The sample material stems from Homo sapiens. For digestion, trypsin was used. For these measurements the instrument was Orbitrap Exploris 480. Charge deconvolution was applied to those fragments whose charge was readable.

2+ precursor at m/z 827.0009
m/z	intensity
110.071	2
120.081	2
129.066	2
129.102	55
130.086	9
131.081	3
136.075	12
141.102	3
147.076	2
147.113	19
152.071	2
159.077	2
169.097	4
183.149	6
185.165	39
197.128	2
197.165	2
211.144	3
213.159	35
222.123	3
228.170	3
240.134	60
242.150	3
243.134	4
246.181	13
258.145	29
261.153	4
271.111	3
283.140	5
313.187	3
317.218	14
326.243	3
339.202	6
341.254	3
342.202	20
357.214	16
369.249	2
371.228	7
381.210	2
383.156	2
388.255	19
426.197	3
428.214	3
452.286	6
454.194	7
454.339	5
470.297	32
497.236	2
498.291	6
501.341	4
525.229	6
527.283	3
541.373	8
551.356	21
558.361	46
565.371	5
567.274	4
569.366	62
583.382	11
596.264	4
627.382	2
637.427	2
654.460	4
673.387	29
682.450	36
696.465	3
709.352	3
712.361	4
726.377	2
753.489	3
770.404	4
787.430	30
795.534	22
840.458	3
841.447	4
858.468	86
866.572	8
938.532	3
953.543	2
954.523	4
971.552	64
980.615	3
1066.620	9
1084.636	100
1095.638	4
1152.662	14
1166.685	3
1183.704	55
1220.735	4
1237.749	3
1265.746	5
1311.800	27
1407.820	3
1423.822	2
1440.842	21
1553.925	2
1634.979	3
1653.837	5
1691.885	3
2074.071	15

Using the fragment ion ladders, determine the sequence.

A precursor at m/z 827.0009 with charge 2+ means a neutral mass of 1651.987 Da.

y-ion ladder, read starting at the C-terminus, from H2O plus a proton (19.018):
y1 147.113: +128.095 = K
y2 246.181: +99.068 = V
y3 317.218: +71.037 = A
y4 388.255: +71.037 = A
y5 501.341: +113.086 = L/I
y6 558.361: +57.020 = G
y7 673.387: +115.026 = a mass that would fit D
y8 787.430: +114.043 = N
y9 858.468: +71.038 = A
y10 971.552: +113.084 = L/I
y11 1084.636: +113.084 = L/I
y12 1183.704: +99.068 = V
y13 1311.800: +128.096 = K
y14 1440.842: +129.042 = E
y15 1553.925: +113.083 = L/I
From the last y ion up to MH+: 99.07 = V

b ladder (N-terminus first), start = proton (1.007):
b2 213.159: +212.152 = a gap that fits L/I + V (order open)
b3 342.202: +129.043 = E
b4 470.297: +128.095 = K
b5 569.366: +99.069 = V
b6 682.450: +113.084 = L/I
b7 795.534: +113.084 = L/I
b8 866.572: +71.038 = A
b9 980.615: +114.043 = N
b10 1095.638: +115.023 = a mass that would fit D
b11 1152.662: +57.024 = G
b12 1265.746: +113.084 = L/I
b14 1407.820: +142.074 = a mass that would fit A + A
Remaining mass between the last b ion and MH+ - H2O: 227.16 = a gap that fits K + V (order open)

Combined: VLEKVLLAN[gap 115.023]GLAAVK. These steps give only the mass of each gap. L is written for L/I.

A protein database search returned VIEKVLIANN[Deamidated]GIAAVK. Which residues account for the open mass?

115.023 Da is N[Deamidated], whose residues add up to 115.027.
The peptide's calculated mass is 1651.987 Da.

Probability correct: 99%
Fragment ions: 1084.636 = y_11+ | 858.468 = y_9+ | 971.552 = y_10+ | 569.366 = b_5+ | 240.134 = internal EK-H2O | 1183.704 = y_12+ | 129.102 = y_1-H2O+ | 558.361 = y_6+ | 185.165 = a_2+ | 682.450 = b_6+ | 213.159 = b_2+ | 470.297 = b_4+ | 787.430 = y_8+ | 673.387 = y_7+ | 258.145 = internal EK | 1311.800 = y_13+ | 795.534 = b_7+ | 551.356 = b_5-H2O+ | 1440.842 = y_14+ | 342.202 = b_3+ | 388.255 = y_4+ | 147.113 = y_1+ | 357.214 = internal EKV | 317.218 = y_3+ | 1152.662 = b_11+ | 246.181 = y_2+ | 130.086 = y_1-NH3+ | 866.572 = b_8+ | 541.373 = a_5+ | 371.228 = y_4-NH3+ | 339.202 = internal EKV-H2O | 452.286 = b_4-H2O+ | 1265.746 = b_12+ | 454.339 = internal KVLI | 954.523 = y_10-NH3+ | 841.447 = y_9-NH3+ | 243.134 = internal IE | 770.404 = y_8-NH3+ | 501.341 = y_5+ | 1095.638 = b_10+ | 341.254 = internal KVL | 313.187 = internal GIAA | 980.615 = b_9+ | 1166.685 = y_12-NH3+ | 242.150 = internal GIA | 1407.820 = b_14+ | 1237.749 = a_12+ | 228.170 = y_2-H2O+ | 326.243 = internal VLI | 1553.925 = y_15+ | 1423.822 = y_14-NH3+